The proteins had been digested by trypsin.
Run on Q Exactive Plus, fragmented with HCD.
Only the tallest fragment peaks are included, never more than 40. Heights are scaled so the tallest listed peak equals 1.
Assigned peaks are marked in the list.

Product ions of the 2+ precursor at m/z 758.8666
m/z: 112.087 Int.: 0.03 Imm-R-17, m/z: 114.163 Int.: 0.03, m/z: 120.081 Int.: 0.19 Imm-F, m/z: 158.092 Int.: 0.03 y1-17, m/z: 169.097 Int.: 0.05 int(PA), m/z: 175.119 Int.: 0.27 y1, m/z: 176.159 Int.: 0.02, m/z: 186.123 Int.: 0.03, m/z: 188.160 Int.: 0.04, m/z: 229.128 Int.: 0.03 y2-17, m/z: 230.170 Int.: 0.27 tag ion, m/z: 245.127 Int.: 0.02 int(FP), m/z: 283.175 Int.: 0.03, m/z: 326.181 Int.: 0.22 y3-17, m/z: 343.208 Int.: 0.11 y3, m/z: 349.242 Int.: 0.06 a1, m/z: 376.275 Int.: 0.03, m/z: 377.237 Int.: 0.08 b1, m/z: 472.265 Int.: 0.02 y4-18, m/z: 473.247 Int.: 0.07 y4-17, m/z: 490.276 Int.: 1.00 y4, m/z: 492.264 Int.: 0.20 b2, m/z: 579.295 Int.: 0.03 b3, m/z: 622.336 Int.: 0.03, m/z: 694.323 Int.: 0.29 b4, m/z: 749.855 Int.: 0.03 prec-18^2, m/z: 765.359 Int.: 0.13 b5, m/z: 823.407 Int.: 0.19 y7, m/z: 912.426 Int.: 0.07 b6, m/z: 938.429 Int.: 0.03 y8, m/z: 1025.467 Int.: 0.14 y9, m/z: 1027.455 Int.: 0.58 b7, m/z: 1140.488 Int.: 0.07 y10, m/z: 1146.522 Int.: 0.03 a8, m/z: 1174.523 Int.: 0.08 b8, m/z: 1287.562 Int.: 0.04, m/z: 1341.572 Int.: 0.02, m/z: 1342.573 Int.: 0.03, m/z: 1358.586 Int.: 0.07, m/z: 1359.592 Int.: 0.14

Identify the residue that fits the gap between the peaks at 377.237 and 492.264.
A difference of 115.027 is observed; it matches aspartate (D), residue mass 115.027.

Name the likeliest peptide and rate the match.
[TMT6plex]-FDSDAFDFPAR [confident, 99%]

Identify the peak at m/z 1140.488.
m/z 1140.488 is due to y10, that is, the last 10 residues (DSDAFDFPAR), charge 1+.

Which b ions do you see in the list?
b1, b2, b3, b4, b5, b6, b7 and b8.